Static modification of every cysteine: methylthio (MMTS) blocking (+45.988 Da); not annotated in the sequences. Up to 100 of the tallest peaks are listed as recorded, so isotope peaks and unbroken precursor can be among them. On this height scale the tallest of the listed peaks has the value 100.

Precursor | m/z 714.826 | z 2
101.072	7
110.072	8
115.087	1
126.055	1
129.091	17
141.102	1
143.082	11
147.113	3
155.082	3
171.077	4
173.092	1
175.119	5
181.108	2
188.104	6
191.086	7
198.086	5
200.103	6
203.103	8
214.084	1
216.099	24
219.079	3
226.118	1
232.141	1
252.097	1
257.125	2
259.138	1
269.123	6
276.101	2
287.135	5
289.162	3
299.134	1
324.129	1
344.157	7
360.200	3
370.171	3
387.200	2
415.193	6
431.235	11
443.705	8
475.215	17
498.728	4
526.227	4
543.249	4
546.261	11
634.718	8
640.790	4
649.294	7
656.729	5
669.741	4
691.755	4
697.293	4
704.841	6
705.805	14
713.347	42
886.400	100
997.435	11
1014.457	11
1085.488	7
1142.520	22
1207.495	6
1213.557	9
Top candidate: NTAGAQPQDDAAGGR
Match confidence: very high, 99%
Other contenders: none
Mods: none
Theoretical neutral mass: 1427.6389 Da
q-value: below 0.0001
From protein: E3 ubiquitin-protein ligase (TRIP12, A0A8V0ZV74)
Protein positions: 19-33
Residues the ladder does not order: N1-T2, P7-D9
Assignments:
* 101.072 = Q immonium
* 115.087 = int(AA-CO)
* 143.082 = int(AA)
* 155.082 = int(TA-H2O)
* 173.092 = int(TA)
* 175.119 = y1
* 188.104 = a2
* 198.086 = b2-H2O
* 200.103 = int(AQ)
* 216.099 = b2
* 226.118 = int(QP)
* 232.141 = y2
* 257.125 = int(GAQ)
* 259.138 = a3
* 269.123 = b3-H2O
* 287.135 = b3
* 289.162 = y3
* 344.157 = b4
* 360.200 = y4
* 387.200 = a5
* 415.193 = b5
* 431.235 = y5
* 443.705 = y9²⁺
* 498.728 = y10-H2O²⁺
* 526.227 = b6-NH3
* 543.249 = b6
* 546.261 = y6
* 649.294 = y14-NH3²⁺
* 886.400 = y9
* 997.435 = y10-NH3
* 1014.457 = y10
* 1085.488 = y11
* 1142.520 = y12
* 1213.557 = y13

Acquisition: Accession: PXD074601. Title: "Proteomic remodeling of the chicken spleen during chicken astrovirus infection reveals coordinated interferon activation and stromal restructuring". Sample origin: Gallus gallus. Recorded for this sample: strain: specific-pathogen-free White Leghorn; material: spleen; time: 4 days post-infection. The digest was prepared with trypsin. Instrument of acquisition: Q Exactive.